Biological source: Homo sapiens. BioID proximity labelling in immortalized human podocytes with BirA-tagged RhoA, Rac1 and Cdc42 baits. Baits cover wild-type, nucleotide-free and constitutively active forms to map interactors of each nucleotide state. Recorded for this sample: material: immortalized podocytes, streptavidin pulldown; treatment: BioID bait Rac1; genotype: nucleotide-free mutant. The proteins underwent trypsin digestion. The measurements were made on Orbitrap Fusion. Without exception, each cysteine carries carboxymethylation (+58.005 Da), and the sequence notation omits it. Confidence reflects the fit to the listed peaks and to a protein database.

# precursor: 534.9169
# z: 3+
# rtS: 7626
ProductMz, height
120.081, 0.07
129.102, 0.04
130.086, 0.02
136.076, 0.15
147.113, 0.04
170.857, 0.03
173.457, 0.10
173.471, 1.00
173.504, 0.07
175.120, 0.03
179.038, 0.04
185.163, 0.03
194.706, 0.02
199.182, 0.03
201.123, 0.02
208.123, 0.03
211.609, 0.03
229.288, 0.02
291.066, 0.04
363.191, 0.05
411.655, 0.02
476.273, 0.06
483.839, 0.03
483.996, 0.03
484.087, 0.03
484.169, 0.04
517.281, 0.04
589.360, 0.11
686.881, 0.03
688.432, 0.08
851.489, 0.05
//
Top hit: CEFQDAYVLLSEK
Assignment confidence: 0.99
Modifications: only the fixed ones
Matched intensity: 30%
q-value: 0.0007
Protein's organism: Homo sapiens
Observed mass: 1601.729 Da
Peak assignments: immonium F (120.081), y1-H2O (129.102), y1-NH3 (130.086), immonium Y (136.076), y1 (147.113), b2 (291.066), y3 (363.191), y4 (476.273), y5 (589.360), y6 (688.432), y7 (851.489)